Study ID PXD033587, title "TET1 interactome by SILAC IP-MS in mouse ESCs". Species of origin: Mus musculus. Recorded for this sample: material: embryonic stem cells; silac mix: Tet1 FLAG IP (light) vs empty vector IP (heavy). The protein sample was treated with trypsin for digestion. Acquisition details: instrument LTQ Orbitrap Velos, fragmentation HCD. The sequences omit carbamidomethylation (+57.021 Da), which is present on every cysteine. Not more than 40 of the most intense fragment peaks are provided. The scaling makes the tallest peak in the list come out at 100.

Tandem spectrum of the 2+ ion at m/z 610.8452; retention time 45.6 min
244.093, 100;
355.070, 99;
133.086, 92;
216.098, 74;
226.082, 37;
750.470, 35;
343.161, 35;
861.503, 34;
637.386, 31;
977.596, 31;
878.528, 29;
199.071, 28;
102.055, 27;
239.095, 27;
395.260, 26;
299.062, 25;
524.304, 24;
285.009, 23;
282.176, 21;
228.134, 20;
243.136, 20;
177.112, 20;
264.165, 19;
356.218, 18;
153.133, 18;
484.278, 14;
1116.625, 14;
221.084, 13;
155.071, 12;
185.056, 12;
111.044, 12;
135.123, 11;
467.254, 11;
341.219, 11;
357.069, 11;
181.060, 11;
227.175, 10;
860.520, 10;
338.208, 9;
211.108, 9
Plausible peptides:
1. NEVQLLEIEK[Label:13C(6)] (confidence 0.99)
Mods: a heavy SILAC label on K10; Elemental formula: C47[13C]6H91N13O19; Precursor error: +0.2 ppm; Cleavages seen: 8 of 9; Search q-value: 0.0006; Protein: MORC family CW-type zinc finger protein 3 (Morc3, F7BJB9); Location: 838-847; Organism: Mus musculus; Observed mass: 1219.676 Da
Fragment assignments: 102.06 -> immonium E | 135.12 -> y1-H2O | 153.13 -> y1 | 216.10 -> a2 | 226.08 -> b2-H2O | 227.18 -> internal LL | 228.13 -> internal VQ | 243.14 -> internal LE | 244.09 -> b2 | 264.17 -> y2-H2O | 282.18 -> y2 | 338.21 -> internal LLE-H2O | 341.22 -> internal VQL | 343.16 -> b3 | 356.22 -> internal LLE | 395.26 -> y3 | 484.28 -> internal QLLE | 524.30 -> y4 | 637.39 -> y5 | 750.47 -> y6 | 860.52 -> y7-H2O | 861.50 -> y7-NH3 | 878.53 -> y7 | 977.60 -> y8